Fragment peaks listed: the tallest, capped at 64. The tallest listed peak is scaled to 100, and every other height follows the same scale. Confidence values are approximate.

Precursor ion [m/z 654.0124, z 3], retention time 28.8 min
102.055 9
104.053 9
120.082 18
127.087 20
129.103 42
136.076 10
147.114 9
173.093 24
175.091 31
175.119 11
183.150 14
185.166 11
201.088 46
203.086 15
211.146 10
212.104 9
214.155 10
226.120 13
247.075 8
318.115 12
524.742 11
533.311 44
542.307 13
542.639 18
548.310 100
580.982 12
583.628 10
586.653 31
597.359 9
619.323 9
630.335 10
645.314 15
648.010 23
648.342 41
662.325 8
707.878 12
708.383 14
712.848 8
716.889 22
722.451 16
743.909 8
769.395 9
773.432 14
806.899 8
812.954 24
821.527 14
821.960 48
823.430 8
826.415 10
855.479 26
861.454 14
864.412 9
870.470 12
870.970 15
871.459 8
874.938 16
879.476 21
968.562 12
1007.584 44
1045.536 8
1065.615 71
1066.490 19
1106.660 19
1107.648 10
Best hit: AMDPLKELMERTDRVR
Confidence in the match: very likely
Formula: C81H142N26O26S2 | Backbone bonds with an ion: 6 of 15 | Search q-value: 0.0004 | Neutral mass: 1959.015 Da | Residues whose order the peaks leave open: K6-V15
Fragment matches: 175.119 y1; 716.889 y11^2; 773.432 y12^2; 821.960 y13^2; 548.310 y13^3; 879.476 y14^2; 586.653 y14^3; 630.335 y15^3; 203.086 b2; 318.115 b3; 1045.536 y8-NH3; 707.878 y11-H2O^2; 708.383 y11-NH3^2; 812.954 y13-H2O^2; 870.470 y14-H2O^2; 870.970 y14-NH3^2; 175.091 a2; 648.010 precursor-H2O^3; 648.342 precursor-NH3^3; 102.055 imm. E; 104.053 imm. M

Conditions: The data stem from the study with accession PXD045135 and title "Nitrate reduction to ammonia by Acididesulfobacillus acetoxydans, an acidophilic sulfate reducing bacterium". Derived from Acididesulfobacillus acetoxydans. Protein digestion was performed with trypsin. Spectra were acquired by HCD fragmentation; the instrument was Orbitrap Exploris 480.